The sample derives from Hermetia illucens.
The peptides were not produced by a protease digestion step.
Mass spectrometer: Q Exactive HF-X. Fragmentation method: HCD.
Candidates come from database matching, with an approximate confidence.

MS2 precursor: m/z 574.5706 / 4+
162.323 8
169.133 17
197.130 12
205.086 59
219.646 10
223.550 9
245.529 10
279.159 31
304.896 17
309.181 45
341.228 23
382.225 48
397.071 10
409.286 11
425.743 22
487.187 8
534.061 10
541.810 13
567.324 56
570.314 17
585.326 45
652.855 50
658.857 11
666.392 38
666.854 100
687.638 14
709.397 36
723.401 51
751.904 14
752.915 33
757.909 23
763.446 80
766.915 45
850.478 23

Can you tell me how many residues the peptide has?
The peptide has 19 residues.

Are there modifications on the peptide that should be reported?
None.

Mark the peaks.
y4 at 567.324 | y5 at 666.392 | y6 at 763.446 | y6²⁺ at 382.225 | y7 at 850.478 | y7²⁺ at 425.743 | b3 at 341.228 | b4²⁺ at 219.646 | b9²⁺ at 541.810 | b10²⁺ at 585.326 | b11²⁺ at 666.854 | b12²⁺ at 723.401 | b13²⁺ at 766.915 | b13-H2O²⁺ at 757.909 | prec-NH3⁴⁺ at 570.314 | internal PV-CO at 169.133 | internal PV at 197.130

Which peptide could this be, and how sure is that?
RALPPYLRDSYLSPVKRTY (confidence 0.99)

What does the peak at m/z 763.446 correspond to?
m/z 763.446: y6, the last 6 residues (PVKRTY), charge 1+.

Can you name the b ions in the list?
b3, b4, b9, b10, b11, b12 and b13.

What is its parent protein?
Myofilin (HERILL_LOCUS15006, A0A7R8V4S6), residues 313 to 331.

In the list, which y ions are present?
y4, y5, y6 and y7.